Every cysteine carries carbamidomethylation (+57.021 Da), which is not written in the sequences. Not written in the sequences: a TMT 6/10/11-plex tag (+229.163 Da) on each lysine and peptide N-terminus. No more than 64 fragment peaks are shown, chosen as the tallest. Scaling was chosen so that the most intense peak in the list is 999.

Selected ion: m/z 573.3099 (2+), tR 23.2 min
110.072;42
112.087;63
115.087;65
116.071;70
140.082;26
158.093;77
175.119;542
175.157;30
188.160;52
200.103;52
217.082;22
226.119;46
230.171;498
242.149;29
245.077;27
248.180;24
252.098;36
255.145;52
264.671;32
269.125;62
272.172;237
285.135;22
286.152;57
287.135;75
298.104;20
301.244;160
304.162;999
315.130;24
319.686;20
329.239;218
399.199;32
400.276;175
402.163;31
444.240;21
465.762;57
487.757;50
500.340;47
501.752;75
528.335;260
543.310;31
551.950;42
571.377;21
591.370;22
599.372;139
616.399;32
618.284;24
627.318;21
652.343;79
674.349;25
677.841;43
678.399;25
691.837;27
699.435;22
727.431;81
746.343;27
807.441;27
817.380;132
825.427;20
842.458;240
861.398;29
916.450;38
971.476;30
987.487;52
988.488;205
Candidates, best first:
#1 VAQAQDER | near certain
Formula: C44[13C]4H81N14[15N]O17 | Precursor mass error: +1.1 ppm | Intensity explained: 69% | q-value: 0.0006 | Observed mass: 1144.605 Da | Order not fixed by the main ion series: none
Fragment ions:
112.087: immonium R-NH3
158.093: y1-NH3
175.119: y1
200.103: internal AQ
217.082: internal DE-CO
230.171: cleaved tag
245.077: internal DE
286.152: y2-H2O
287.135: y2-NH3
301.244: a1
304.162: y2
315.130: internal AQD
329.239: b1
399.199: internal AQAQ
400.276: b2
402.163: y3-NH3
500.340: a3
528.335: b3
571.377: a4
599.372: b4
618.284: y5
699.435: a5
727.431: b5
746.343: y6
817.380: y7
825.427: b6-NH3
842.458: b6

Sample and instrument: Digest: trypsin.